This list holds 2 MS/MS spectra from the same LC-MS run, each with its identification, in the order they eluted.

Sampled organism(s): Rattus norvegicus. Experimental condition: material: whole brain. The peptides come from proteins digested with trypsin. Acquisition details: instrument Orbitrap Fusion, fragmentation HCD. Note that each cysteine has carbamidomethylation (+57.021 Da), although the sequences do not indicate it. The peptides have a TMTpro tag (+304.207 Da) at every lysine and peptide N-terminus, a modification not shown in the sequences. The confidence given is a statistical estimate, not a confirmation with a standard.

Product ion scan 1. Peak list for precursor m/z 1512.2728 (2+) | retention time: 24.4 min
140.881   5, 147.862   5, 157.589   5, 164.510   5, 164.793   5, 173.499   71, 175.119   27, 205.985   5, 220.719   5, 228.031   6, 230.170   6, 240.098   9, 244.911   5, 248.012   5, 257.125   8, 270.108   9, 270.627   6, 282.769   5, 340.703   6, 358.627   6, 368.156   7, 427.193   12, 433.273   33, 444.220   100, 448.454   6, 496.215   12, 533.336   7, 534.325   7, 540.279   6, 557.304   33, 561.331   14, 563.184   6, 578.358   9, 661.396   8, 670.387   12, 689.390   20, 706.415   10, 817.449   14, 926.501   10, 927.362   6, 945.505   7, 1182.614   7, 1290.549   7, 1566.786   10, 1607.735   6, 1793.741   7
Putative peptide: QQQQQQQQQQQQQQQQILPGDR (99%)
Monoisotopic mass: 3022.5254 Da
Order not fixed by the main ion series: P19-D21
Marked peaks:
- y1, 175.119
- y4, 444.220
- y5, 557.304
- y6, 670.387
- y8, 926.501
- y10, 1182.614
- y13, 1566.786
- b1, 433.273
- b2, 561.331
- b3, 689.390
- b4, 817.449
- b5, 945.505
- y4-NH3, 427.193
- y5-NH3, 540.279
- a2, 533.336
- a3, 661.396
- int QQ, 257.125
- int PGD, 270.108

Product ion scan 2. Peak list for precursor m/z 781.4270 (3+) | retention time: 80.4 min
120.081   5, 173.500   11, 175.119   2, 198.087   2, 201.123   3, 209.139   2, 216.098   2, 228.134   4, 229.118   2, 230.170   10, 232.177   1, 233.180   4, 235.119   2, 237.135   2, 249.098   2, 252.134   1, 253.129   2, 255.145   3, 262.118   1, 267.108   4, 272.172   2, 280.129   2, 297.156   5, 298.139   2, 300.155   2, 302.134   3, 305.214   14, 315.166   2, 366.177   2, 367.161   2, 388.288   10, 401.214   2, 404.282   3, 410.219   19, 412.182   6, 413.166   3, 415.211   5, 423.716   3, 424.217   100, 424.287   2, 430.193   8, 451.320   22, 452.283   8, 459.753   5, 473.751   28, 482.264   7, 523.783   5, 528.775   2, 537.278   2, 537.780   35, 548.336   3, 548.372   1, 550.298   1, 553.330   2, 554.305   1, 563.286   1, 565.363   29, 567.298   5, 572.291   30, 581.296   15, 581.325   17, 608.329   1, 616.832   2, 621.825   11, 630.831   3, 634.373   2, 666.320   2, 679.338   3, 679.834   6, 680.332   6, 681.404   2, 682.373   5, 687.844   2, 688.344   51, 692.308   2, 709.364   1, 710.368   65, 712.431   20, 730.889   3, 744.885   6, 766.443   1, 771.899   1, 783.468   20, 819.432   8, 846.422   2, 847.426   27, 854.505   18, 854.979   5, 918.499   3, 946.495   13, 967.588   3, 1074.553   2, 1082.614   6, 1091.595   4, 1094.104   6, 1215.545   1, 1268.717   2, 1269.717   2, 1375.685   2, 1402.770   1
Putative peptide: FEEHVQSVDIAAFNK (99%)
Monoisotopic mass: 2341.2563 Da
Order not fixed by the main ion series: none
Marked peaks:
- y1, 451.320
- y2, 565.363
- y3, 712.431
- y4, 783.468
- y5, 854.505
- y6, 967.588
- y7, 1082.614
- y9, 1268.717
- b1, 452.283
- b2, 581.325
- b3, 710.368
- b4, 847.426
- b4^2, 424.217
- b5, 946.495
- b5^2, 473.751
- b6, 1074.553
- b6^2, 537.780
- b7^2, 581.296
- b8^2, 630.831
- b9, 1375.685
- b9^2, 688.344
- b10^2, 744.885
- y2-NH3, 548.336
- y4-NH3, 766.443
- b4-H2O^2, 415.211
- b6-H2O^2, 528.775
- b7-H2O^2, 572.291
- b8-H2O^2, 621.825
- b9-H2O^2, 679.338
- b9-NH3^2, 679.834
- a1, 424.287
- a2, 553.330
- a3, 682.373
- a4, 819.432
- a5, 918.499
- int QS-H2O, 198.087
- int DI-CO, 201.123
- int HV-CO, 209.139
- int QS, 216.098
- int VQ, 228.134
- int DI, 229.118
- int HV, 237.135
- int EH-H2O, 249.098
- int FN, 262.118
- int EH, 267.108
- int VQS-H2O, 297.156
- int DIA, 300.155
- int SVD, 302.134
- int VQS, 315.166
- int EHV, 366.177
- int QSVD, 430.193
- imm(F), 120.081
- whole tag, 305.214
- b9-NH3^2+i, 680.332
- y9+i, 1269.717